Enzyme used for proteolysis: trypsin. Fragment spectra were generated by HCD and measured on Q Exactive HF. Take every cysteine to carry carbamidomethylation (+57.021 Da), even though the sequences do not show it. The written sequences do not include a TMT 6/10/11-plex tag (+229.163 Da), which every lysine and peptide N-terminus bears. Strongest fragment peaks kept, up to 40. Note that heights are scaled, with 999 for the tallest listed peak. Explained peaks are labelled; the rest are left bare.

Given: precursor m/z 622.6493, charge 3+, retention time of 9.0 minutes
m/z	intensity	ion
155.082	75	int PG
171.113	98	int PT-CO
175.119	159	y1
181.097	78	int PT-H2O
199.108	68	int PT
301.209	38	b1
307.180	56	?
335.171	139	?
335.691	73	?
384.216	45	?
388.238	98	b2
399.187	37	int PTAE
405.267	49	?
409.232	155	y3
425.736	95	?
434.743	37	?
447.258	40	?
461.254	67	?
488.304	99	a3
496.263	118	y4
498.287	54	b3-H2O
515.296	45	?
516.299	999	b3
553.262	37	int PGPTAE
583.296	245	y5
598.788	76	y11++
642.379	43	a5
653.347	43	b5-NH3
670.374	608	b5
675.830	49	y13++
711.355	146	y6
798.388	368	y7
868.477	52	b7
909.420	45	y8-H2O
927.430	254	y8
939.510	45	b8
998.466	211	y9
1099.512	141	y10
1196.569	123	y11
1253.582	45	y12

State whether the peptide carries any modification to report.
No, none.

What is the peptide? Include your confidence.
{"ASQPGPTAESQSSPHR": "firm"}